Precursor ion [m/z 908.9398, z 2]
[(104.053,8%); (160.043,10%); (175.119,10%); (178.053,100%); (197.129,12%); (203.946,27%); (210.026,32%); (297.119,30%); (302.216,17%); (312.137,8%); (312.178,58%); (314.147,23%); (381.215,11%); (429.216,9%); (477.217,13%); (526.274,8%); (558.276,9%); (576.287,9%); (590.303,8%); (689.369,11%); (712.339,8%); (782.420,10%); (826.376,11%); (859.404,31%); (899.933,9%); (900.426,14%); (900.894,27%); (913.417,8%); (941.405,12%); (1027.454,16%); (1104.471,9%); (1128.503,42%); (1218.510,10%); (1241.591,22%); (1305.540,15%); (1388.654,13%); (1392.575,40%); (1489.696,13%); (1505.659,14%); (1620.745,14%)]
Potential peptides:
* VPMTFITNSNGEVDHR (firm)
Modifications: none | Error: +4.2 ppm | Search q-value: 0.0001 | Residues whose order the peaks leave open: G11-E12, V13-D14
Peaks accounted for:
[(104.053,8%) (immonium M); (160.043,10%) (none); (175.119,10%) (y1); (178.053,100%) (none); (197.129,12%) (b2); (203.946,27%) (none); (210.026,32%) (none); (297.119,30%) (none); (302.216,17%) (none); (312.137,8%) (none); (312.178,58%) (y2); (314.147,23%) (none); (381.215,11%) (none); (429.216,9%) (b4); (477.217,13%) (int(PMTF)); (526.274,8%) (y4); (558.276,9%) (b5-H2O); (576.287,9%) (b5); (590.303,8%) (int(PMTFI)); (689.369,11%) (b6); (712.339,8%) (y6); (782.420,10%) (none); (826.376,11%) (y7); (859.404,31%) (y15^2); (899.933,9%) (prec-H2O^2); (900.426,14%) (prec-NH3^2); (900.894,27%) (none); (913.417,8%) (y8); (941.405,12%) (none); (1027.454,16%) (y9); (1104.471,9%) (none); (1128.503,42%) (y10); (1218.510,10%) (none); (1241.591,22%) (y11); (1305.540,15%) (none); (1388.654,13%) (y12); (1392.575,40%) (none); (1489.696,13%) (y13); (1505.659,14%) (none); (1620.745,14%) (y14)]
Probable second peptide in the scan: QGQISSNYDDAMQFSK (2+), giving b3 314.15, y3 381.22, y8 941.41, y9 1104.47, y10 1218.51, y11 1305.54, y12 1392.58, y13 1505.66

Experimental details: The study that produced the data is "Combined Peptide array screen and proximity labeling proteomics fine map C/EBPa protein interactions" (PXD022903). Taxon: Homo sapiens. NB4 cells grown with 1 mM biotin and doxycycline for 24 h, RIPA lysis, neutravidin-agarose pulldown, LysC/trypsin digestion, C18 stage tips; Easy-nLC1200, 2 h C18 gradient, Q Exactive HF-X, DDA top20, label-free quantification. Recorded for this sample: strain: NB4; material: cells; extract: neutravidin pulldown of biotinylated proteins; method: BioID, label-free DDA, Q Exactive HF-X. The protein sample was treated with trypsin for digestion. Fragmentation | HCD.